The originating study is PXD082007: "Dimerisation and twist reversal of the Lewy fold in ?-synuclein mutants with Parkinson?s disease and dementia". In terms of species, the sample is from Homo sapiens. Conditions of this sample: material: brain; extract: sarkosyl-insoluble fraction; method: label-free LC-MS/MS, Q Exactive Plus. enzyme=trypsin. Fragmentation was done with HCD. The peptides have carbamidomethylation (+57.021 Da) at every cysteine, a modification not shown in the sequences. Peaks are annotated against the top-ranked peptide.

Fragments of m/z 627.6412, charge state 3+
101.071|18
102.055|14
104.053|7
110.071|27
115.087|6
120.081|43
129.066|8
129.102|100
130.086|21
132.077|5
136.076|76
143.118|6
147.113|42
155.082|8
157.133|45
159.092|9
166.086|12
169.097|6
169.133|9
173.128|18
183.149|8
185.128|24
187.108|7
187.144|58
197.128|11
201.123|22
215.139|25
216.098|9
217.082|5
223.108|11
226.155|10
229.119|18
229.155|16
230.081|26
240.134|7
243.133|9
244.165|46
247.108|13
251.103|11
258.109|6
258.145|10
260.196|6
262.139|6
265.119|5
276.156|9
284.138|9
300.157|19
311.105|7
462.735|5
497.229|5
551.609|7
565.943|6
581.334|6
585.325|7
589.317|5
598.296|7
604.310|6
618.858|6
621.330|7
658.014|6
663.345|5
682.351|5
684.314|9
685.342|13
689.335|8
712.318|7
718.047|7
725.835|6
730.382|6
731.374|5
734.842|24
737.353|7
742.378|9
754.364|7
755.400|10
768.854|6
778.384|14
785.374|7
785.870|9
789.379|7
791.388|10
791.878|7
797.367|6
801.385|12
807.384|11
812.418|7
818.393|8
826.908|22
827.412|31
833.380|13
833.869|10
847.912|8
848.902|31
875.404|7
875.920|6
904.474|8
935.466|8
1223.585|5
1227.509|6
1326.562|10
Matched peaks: imm E = 102.055, imm F = 120.081, y1-H2O = 129.102, y1-NH3 = 130.086, y1 = 147.113, a2 = 157.133, b2 = 185.128, y2 = 262.139, b3 = 300.157, y12++ = 684.314, y13-H2O++ = 725.835, y13++ = 734.842, y7-H2O = 789.379, y14++ = 791.388, b15-H2O++ = 801.385, y7 = 807.384, y15++ = 848.902, y8 = 935.466
Candidate peptides:
1. ALDITSSEEKPDVSFDK (0.99)
PTMs: none
Monoisotopic mass: 1879.9051 Da
Precursor mass error: -1.8 ppm
Bonds covered: 8 of 16
Protein: Complex I intermediate-associated protein 30, mitochondrial (NDUFAF1, Q9Y375)
Protein's organism: Homo sapiens
Peptide ends: one end was not made by the enzyme
Stretches of unproven order: A1-L2, S6-E9, P11-F15